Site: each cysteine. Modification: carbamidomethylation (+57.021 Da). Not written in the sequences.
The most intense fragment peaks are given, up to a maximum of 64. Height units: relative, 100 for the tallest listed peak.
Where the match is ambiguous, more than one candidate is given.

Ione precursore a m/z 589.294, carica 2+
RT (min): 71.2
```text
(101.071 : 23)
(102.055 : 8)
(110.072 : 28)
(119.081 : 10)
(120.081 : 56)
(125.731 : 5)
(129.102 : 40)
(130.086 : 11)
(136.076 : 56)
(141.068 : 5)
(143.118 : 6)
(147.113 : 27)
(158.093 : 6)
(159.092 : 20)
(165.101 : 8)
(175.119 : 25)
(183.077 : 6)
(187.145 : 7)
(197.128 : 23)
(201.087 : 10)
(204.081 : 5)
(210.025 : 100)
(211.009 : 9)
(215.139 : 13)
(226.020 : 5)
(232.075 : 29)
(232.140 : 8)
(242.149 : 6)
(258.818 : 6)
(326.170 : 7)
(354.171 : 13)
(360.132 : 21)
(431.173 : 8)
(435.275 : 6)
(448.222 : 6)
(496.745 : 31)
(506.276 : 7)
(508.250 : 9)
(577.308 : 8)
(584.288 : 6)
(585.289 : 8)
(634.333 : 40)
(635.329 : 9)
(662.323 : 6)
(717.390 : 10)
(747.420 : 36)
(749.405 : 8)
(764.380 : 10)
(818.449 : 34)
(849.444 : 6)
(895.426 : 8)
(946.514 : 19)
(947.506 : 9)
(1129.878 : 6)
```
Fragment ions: 175.12 [y1 +R], 506.28 [y4 +MLS], 577.31 [y5 +A], 634.33 [y6 +G], 747.42 [y7 +L], 818.45 [y8 +A], 946.51 [y9 +Q], 232.08 [b2 +AC], 360.13 [b3 +Q], 431.17 [b4 +A], 158.09 [y1-NH3], 204.08 [a2], 242.15 [int ALG], 101.07 [imm Q]
What it could be:
1) ACQALGAMLSR - confident, 99%
Formula: C47H84N16O15S2
Theoretical neutral mass: 1176.5743 Da
Backbone bonds with an ion: 7 of 10
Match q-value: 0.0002
Protein match: Negative elongation factor D (Nelfcd, Q922L6)

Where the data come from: The sample is from Mus musculus. Recorded for this sample: strain: E14 embryonic stem cells; material: nuclear extract; genotype: endogenous N-terminal FLAG-HA-tagged Kat6b; treatment: FLAG affinity purification, bait KAT6B; extract: anti-FLAG pull-down eluate, in-gel trypsin digest. Cleavage enzyme: trypsin. Precursors were fragmented using HCD; instrument: Orbitrap Fusion Lumos.